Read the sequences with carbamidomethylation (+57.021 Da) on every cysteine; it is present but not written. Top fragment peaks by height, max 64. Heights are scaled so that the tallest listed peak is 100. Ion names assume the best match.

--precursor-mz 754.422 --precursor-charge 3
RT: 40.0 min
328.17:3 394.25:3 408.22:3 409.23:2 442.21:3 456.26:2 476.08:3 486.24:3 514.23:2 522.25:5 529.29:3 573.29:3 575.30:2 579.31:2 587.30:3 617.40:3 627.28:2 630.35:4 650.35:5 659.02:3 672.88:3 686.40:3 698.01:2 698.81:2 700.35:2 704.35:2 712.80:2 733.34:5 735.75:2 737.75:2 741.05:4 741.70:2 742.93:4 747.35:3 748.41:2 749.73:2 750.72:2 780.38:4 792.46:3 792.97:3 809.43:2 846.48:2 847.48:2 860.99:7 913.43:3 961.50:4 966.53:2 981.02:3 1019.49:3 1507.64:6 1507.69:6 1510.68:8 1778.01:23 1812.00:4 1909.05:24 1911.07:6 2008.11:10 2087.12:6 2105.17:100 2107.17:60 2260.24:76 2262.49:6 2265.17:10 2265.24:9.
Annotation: y4 = 408.22, y6 = 650.35, y14^2 = 742.93, y15^2 = 792.46, y16^2 = 860.99, y17 = 1778.01, y18 = 1909.05, y19 = 2008.11, y20 = 2105.17, b19 = 1911.07, y20-H2O = 2087.12, precursor-H2O^3 = 748.41, internal PVM = 328.17, y15^2 iso1 = 792.97
Matches:
* GVPVMGHVGLRPQAVLLEGGFK: strong, 90%
Calculated monoisotopic mass: 2260.2514 Da; Bond coverage: 10 of 21; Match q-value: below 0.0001; Source protein: 3-methyl-2-oxobutanoate hydroxymethyltransferase (panB, B8GVL8); Protein's organism: Caulobacter vibrioides; Observed mass: 2260.244 Da

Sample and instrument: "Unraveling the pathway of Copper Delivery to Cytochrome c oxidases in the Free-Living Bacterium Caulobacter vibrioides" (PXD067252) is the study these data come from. Sample source (organism): Caulobacter vibrioides NA1000. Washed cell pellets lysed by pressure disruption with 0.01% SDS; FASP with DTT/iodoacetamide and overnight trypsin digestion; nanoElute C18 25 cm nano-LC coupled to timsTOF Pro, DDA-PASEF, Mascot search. The sample: strain: NA1000; material: whole cells. The sample was digested using trypsin. Instrument used: timsTOF Pro.